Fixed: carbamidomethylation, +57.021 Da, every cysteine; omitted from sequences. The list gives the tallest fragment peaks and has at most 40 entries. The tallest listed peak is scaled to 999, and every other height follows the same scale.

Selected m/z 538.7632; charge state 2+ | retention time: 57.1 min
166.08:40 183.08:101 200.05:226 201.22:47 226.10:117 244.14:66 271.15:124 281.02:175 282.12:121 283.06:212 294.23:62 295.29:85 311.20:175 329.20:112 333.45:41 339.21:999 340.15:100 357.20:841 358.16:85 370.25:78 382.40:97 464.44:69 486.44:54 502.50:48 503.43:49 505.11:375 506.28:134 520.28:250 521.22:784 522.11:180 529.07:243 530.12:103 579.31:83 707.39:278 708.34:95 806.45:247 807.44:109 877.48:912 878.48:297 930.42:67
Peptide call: AQAVQDMWK
Est. probability: 99%
Modifications: none
Elemental formula: C47H73N13O14S
Calculated monoisotopic mass: 1075.5121 Da
Mass error: -0.2 ppm
Explained intensity: 33%
Backbone bonds with an ion: 7 of 8
Precursor neutral mass: 1075.512 Da
Stretches of unproven order: M7-W8
What each peak is: {"464.44": "y3 +MWK", "579.31": "y4 +D", "707.39": "y5 +Q", "806.45": "y6 +V", "877.48": "y7 +A", "503.43": "y8^2 +Q", "200.05": "b2 +AQ", "271.15": "b3 +A", "370.25": "b4 +V", "930.42": "b8", "183.08": "b2-17", "708.34": "y5+i", "807.44": "y6+i", "878.48": "y7+i"}

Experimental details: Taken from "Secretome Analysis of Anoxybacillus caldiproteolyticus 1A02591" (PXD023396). The specimen is from Thermaerobacillus caldiproteolyticus. Recorded for this sample: strain: 1A02591; material: culture supernatant (secretome); medium: casein medium (0.3% casein, 0.2% yeast extract, artificial seawater, pH 7.5); time: 12 h growth at 55°C; extract: TCA/acetone precipitated proteins, trypsin digest; genome: JAEILW000000000. The proteins underwent trypsin digestion. Fragmentation by CID; spectra measured on LTQ Orbitrap Elite. Fragment masses are of low resolution, good to about 0.5 m/z.